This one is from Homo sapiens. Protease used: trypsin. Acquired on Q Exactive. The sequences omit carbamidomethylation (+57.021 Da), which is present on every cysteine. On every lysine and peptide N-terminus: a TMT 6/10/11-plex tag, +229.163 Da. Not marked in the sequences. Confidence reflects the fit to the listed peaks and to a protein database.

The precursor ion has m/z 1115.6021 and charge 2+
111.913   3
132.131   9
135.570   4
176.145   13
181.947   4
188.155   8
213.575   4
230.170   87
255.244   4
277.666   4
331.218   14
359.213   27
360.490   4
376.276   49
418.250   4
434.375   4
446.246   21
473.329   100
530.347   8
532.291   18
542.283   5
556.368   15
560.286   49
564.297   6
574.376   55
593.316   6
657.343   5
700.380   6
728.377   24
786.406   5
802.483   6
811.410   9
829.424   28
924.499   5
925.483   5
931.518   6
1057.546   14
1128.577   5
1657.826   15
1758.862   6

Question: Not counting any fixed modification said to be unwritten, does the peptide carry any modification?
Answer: Negative.

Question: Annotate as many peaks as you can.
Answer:
y1 376.276
y2 473.329
y3 574.376
y5 802.483
b1 359.213
b2 446.246
b3 560.286
b4 657.343
b5 728.377
b6 829.424
y3-H2O 556.368
b3-H2O 542.283
b6-H2O 811.410
b7-H2O 924.499
b7-NH3 925.483
a1 331.218
a2 418.250
a3 532.291
a5 700.380
whole tag 230.170

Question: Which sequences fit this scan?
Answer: ESNPATINAATELDTPK
Probability: 0.99
Close rivals: none close

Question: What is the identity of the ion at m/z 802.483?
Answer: For m/z 802.483, the assignment is y5: the last 5 residues (LDTPK), charge 1+.

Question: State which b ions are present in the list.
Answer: b1, b2, b3, b4, b5 and b6.